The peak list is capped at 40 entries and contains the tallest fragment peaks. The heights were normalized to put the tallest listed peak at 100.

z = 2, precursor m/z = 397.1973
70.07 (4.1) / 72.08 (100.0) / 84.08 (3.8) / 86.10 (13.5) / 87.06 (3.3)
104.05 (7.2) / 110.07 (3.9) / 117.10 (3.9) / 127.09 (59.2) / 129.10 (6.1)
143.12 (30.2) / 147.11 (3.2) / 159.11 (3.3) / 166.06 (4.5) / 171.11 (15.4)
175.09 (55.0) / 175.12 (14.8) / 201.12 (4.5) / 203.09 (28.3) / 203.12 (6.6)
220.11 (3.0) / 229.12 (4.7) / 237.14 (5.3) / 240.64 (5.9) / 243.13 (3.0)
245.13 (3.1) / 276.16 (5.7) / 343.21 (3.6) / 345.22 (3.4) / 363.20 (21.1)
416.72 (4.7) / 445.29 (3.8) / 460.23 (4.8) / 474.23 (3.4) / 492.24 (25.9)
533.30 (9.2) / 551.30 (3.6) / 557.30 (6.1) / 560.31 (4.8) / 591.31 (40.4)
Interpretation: AMVETSR
ID confidence: 0.99
Modified residues: none
Formula: C31H56N10O12S
Mass error: +0.1 ppm
Cleavages seen: 4 of 6
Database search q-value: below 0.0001
From protein: Probable FAD-dependent monooxygenase (PA3328, Q9HYR7)
Protein positions: 339-345
Observed mass: 792.380 Da
Residues the ladder does not order: A1-M2, T5-S6
Peak labels: 72.08 = immonium V, 104.05 = immonium M, 175.09 = a2, 175.12 = y1, 201.12 = int VE-CO, 203.09 = b2, 229.12 = int VE, 245.13 = y2-NH3, 363.20 = y3, 474.23 = y4-H2O, 492.24 = y4, 591.31 = y5

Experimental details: Species of origin: Pseudomonas aeruginosa PAO1. Experimental condition: strain: PAO1; material: cell lysate; medium: iron-starvation medium. Proteins were digested with trypsin. Instrument | Q Exactive.